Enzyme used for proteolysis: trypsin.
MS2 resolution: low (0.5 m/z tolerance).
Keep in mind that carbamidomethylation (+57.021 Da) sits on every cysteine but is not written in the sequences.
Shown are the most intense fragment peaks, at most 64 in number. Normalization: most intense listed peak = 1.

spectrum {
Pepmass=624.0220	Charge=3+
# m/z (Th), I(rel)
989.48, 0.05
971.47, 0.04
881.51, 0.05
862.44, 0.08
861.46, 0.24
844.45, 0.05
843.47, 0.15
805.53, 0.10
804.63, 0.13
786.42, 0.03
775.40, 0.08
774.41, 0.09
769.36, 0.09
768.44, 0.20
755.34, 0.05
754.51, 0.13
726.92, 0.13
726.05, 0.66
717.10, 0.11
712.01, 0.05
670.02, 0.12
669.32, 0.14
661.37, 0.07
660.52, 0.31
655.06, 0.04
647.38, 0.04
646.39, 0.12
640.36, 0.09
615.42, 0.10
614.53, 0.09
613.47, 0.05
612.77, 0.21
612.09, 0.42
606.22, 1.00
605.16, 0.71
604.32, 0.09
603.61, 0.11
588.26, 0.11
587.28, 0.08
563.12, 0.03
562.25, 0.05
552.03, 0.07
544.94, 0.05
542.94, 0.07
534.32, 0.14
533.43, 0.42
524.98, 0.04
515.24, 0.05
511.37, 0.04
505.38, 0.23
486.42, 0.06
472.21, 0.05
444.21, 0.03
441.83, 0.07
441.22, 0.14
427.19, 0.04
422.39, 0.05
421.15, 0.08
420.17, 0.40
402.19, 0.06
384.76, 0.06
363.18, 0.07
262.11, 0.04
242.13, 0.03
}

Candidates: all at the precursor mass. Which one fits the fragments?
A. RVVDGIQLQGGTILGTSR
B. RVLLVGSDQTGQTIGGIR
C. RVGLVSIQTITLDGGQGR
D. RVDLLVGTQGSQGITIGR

A, RVVDGIQLQGGTILGTSR.

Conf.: secure, 99%
Peak identities: b14++ (726.05), y5 (533.43), y4 (420.17), b13-H2O++ (660.52), y9 (861.46), b9++ (505.38), b12++ (612.77), b7 (768.44), y9-H2O (843.47), b13++ (669.32), b8++ (441.22), y5 13C (534.32), b15++ (754.51), y6 (646.39), b14-H2O++ (717.10), b12-NH3++ or b12-H2O++ (604.32), b6 (640.36), b7 13C (769.36), y9 13C (862.44), y4 13C (421.15), y11++ (552.03), y3 (363.18), b7++ (384.76), y4-H2O (402.19), b11++ (562.25), b8 (881.51), y10 (989.48), y5-H2O (515.24), y6 13C (647.38), y2 (262.11), y8-H2O (786.42)